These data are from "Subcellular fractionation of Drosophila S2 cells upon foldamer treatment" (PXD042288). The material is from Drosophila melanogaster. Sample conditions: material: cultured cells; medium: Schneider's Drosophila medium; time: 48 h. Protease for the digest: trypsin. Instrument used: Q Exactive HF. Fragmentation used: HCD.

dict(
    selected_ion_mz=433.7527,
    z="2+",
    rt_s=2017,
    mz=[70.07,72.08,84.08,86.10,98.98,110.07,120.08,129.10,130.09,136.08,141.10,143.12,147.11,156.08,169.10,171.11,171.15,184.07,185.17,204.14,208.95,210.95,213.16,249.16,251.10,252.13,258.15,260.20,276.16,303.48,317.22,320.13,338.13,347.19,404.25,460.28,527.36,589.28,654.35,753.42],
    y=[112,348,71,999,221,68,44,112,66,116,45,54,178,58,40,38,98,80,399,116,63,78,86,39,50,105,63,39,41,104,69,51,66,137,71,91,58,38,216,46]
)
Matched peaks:
imm. V	72.08
imm. K-NH3	84.08
imm. L/I	86.10
y(1)-H2O	129.10
y(1)-NH3	130.09
imm. Y	136.08
IG-CO internal	143.12
y(1)	147.11
IG internal	171.11
a(2)	185.17
y(2)	204.14
b(2)	213.16
SY internal	251.10
SIG internal	258.15
y(3)	317.22
SYS-H2O internal	320.13
SYS internal	338.13
y(4)	404.25
y(6)	654.35
y(7)	753.42
Best candidate: IVSYSIGK (very high, 99%)
Chemical formula: C40H67N9O12 | Theoretical neutral mass: 865.4909 Da | Precursor mass error: -0.1 ppm | Explained intensity: 67% | Cleavages seen: 6 of 7 | Source protein: F-actin-capping protein subunit alpha (cpa, Q9W2N0) | Taxon: Drosophila melanogaster | Observed mass: 865.491 Da | Order taken from the database: S3-Y4